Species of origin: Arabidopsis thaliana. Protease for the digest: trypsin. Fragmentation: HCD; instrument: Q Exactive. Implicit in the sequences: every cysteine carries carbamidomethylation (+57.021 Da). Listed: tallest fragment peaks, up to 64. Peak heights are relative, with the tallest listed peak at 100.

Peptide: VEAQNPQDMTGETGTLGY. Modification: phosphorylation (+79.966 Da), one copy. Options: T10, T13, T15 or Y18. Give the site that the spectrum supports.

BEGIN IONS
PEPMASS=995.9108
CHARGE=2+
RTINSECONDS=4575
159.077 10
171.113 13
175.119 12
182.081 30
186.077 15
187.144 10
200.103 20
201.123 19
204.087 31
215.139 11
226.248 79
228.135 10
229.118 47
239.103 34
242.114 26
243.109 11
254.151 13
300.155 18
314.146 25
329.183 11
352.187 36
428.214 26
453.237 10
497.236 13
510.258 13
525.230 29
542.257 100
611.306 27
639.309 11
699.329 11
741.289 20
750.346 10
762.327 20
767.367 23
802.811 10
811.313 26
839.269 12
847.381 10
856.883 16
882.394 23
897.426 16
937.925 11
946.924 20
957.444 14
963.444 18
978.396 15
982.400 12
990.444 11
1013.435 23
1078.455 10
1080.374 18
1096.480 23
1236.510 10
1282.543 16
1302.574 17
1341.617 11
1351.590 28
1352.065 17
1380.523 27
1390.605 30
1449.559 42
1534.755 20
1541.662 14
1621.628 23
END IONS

Checked against y6 at 611.306 and b12 at 1380.523: T10 fits, no fit for T13. Looking at y5 at 510.258, y6 at 611.306 and b12 at 1380.523, the match is with T10, not with T15. Take y1 at 182.081, y2 at 239.103 and y3 at 352.187: this evidence fits T10 and not Y18. The modification resides on T10; written in full, VEAQNPQDMT[Phospho]GETGTLGY.

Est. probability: 0.98
Peak annotations: 159.077 = internal TG, 171.113 = internal LG, 182.081 = y1, 187.144 = internal TL-CO, 200.103 = internal AQ, 201.123 = a2, 215.139 = internal TL, 229.118 = b2, 239.103 = y2, 243.109 = internal QN, 300.155 = b3, 314.146 = internal AQN, 329.183 = internal GTLG, 352.187 = y3, 428.214 = b4, 453.237 = y4, 510.258 = y5, 525.230 = b5-NH3, 542.257 = b5, 611.306 = y6, 639.309 = b6, 750.346 = b7-NH3, 767.367 = b7, 882.394 = b8, 946.924 = p-H3PO4^2, 1013.435 = b9, 1096.480 = b10-H3PO4, 1282.543 = b12-H3PO4, 1351.590 = y13-H3PO4, 1380.523 = b12, 1449.559 = y13, 1541.662 = b15-H3PO4, 1621.628 = b15-H2O